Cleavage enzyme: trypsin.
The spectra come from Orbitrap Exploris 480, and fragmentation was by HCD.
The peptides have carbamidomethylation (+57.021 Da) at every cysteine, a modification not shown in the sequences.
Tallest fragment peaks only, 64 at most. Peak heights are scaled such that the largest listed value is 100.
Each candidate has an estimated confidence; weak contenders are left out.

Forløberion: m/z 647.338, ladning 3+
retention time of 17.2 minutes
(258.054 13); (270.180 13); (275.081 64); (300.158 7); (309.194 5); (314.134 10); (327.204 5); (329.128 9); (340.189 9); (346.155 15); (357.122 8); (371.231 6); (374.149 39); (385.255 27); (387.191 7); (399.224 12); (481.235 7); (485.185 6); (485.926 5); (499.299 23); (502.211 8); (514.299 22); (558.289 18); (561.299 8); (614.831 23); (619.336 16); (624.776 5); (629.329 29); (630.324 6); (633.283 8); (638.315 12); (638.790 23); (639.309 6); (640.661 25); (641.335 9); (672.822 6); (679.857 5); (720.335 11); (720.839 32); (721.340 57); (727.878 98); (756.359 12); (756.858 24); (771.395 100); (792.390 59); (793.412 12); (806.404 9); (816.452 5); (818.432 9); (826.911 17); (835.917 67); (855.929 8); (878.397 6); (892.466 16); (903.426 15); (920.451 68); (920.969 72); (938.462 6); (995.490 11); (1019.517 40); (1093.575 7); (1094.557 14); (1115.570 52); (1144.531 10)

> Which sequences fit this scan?
1. VGLESPELPAEKEEREK, near certain

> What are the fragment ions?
[(270.18, "b(3)+"), (300.16, "internal-GLE"), (314.13, "internal-ESP"), (340.19, "internal-PEL"), (371.23, "a(4)+"), (399.22, "b(4)+"), (558.29, "y(9)++"), (561.30, "y(4)+"), (614.83, "y(10)++"), (641.34, "parent-H2O+++"), (727.88, "y(12)++"), (771.40, "y(13)++"), (818.43, "y(6)+"), (826.91, "y(14)-H2O++"), (835.92, "y(14)++"), (892.47, "y(15)++"), (920.97, "y(16)++"), (1115.57, "y(9)+")]
Probably co-isolated: CNVQYDEPLR, charge 2, m/z 647.30; its peaks: b(2)+ 275.08, b(3)+ 374.15, y(3)+ 385.26, b(4)+ 502.21, y(4)+ 514.30, y(5)+ 629.33, y(6)+ 792.39, y(7)+ 920.45, y(8)+ 1019.52